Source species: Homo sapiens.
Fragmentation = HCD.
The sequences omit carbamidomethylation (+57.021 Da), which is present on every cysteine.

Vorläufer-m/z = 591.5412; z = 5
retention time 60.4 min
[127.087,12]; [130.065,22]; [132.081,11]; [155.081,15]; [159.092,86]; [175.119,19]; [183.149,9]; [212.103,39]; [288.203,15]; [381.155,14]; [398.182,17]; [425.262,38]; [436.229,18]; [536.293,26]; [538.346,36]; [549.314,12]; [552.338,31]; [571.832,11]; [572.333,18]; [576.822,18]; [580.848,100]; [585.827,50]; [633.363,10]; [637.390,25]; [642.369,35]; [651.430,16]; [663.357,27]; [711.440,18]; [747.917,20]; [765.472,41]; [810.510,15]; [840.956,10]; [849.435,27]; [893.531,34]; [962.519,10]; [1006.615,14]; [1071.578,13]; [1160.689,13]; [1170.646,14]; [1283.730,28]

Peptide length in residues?
Number of residues: 25.

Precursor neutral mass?
Neutral mass = 5 × (m/z − 1.00728) = 2952.670 Da.

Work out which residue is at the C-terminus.
That is arginine (R).

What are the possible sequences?
EKTRQVSLEVIPNWLGPLQNLLHIR
Assignment confidence: 99%

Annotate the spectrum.
* 175.119 = y1
* 288.203 = y2
* 425.262 = y3
* 538.346 = y4
* 651.430 = y5
* 765.472 = y6
* 893.531 = y7
* 1006.615 = y8
* 552.338 = y9 2+
* 1160.689 = y10
* 580.848 = y10 2+
* 637.390 = y11 2+
* 1071.578 = b9
* 536.293 = b9 2+
* 1170.646 = b10
* 585.827 = b10 2+
* 1283.730 = b11
* 642.369 = b11 2+
* 747.917 = b13 2+
* 840.956 = b14 2+
* 572.333 = y10-NH3 2+
* 576.822 = b10-H2O 2+
* 633.363 = b11-H2O 2+
* 127.087 = int GP-CO
* 155.081 = int GP
* 212.103 = int PN
* 398.182 = int PNW
* 159.092 = immonium W

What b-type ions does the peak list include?
b9, b10, b11, b13 and b14.

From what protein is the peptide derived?
Glycosylated lysosomal membrane protein (GLMP, Q8WWB7), residues 36 to 60.